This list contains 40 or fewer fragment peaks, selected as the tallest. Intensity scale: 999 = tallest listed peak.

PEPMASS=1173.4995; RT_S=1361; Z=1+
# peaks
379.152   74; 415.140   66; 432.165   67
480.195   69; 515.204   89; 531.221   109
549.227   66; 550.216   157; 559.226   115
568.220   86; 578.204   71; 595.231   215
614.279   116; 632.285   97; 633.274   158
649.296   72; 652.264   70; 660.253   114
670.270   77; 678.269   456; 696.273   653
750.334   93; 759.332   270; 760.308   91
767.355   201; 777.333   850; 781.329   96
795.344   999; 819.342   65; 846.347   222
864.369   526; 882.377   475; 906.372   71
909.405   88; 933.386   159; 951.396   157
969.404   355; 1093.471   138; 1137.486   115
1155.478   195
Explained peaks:
379.152  y3 +SSW
781.329  y7
595.231  b5
696.273  b6 +T
795.344  b7 +V
882.377  b8 +S
969.404  b9 +S
578.204  b5-NH3
678.269  b6-H2O
777.333  b7-H2O
864.369  b8-H2O
951.396  b9-H2O
767.355  a7
1155.478  precursor-H2O
432.165  int TQSD
Proposed peptide: YTQSDTVSSW, 99%
Chemical formula: C51H72N12O20 | Monoisotopic mass: 1172.4986 Da | Precursor error: -5.4 ppm | Matched intensity: 66% | Taxon: Homo sapiens | Order not fixed by the main ion series: Y1-Q3, S4-D5

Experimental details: The sample comes from Homo sapiens. Recorded for this sample: material: pleural effusion cells; clinical group: epithelioid malignant pleural mesothelioma; extract: HLA class I peptides (W6/32 immunoprecipitation). Peptides analyzed as is, no protease digest. Data acquired on Bruker Daltonics timsTOF series.